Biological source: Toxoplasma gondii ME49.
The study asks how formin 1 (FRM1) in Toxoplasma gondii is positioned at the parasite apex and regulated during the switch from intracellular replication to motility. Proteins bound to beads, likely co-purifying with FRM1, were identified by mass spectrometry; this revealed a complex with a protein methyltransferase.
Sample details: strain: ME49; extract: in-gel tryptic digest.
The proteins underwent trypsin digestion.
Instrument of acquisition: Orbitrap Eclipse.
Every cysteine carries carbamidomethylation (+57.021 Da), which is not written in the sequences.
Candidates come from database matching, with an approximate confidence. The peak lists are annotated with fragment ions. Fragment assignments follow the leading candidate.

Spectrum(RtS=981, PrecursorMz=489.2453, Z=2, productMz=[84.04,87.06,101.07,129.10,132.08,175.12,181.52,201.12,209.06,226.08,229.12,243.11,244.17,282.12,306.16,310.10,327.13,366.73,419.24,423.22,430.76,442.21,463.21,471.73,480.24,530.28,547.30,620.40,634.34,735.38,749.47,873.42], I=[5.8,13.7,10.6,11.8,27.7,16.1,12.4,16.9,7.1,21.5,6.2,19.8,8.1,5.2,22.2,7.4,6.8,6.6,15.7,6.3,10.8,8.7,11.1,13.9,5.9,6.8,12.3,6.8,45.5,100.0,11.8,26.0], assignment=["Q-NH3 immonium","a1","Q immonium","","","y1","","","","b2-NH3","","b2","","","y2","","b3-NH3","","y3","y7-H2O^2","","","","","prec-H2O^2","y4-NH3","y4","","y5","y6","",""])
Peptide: NQTSQLMR 99%
Modifications: none | Error: +0.0 ppm | Bond coverage: 6 of 7 | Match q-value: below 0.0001 | Protein's organism: Toxoplasma gondii | Precursor neutral mass: 976.476 Da | Residues whose order the peaks leave open: N1-Q2